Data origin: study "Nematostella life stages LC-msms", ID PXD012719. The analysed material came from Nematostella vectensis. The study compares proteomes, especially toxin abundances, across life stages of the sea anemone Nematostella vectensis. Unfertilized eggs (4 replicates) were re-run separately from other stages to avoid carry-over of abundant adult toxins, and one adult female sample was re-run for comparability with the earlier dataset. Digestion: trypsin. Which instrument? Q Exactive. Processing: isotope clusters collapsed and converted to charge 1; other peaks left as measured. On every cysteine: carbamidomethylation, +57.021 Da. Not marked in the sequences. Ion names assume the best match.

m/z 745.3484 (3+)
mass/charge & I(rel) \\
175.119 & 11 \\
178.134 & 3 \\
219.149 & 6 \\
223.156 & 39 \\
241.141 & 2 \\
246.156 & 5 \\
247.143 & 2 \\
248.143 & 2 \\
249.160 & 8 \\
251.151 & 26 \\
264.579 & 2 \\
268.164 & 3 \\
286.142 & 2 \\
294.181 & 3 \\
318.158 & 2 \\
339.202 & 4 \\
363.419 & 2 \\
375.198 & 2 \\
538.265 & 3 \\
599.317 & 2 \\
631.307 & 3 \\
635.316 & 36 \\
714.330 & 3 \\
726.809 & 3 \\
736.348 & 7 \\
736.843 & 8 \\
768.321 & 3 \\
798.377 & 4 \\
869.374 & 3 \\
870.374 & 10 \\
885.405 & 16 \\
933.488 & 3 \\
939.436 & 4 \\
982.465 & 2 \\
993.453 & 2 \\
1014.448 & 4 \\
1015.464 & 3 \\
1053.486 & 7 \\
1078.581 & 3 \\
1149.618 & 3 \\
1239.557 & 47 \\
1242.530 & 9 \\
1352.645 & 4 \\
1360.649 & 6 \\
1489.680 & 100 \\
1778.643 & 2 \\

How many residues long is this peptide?
19 residues.

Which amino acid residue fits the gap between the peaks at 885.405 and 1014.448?
Taking the difference yields 129.043, in agreement with glutamate (E), residue mass 129.043.

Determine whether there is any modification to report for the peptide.
None to report.

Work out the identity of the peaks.
175.119  y1
246.156  y2
249.160  a2
318.158  y5++
375.198  y3
538.265  y4
631.307  b5-NH3
635.316  y5
736.843  y12++
798.377  y6
885.405  y7
1014.448  y8

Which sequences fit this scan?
{"YIKENGGIDTEESYPYEAR": "99%"}

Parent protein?
Cathepsin L (NEMVEDRAFT_v1g190019, A7SHX1), residues 189 to 207.

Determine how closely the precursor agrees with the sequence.
From the calculated m/z, 745.3464, an error of +2.6 ppm follows.

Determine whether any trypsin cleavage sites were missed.
1, namely after K3.

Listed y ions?
y1, y2, y3, y4, y5, y6, y7, y8 and y12.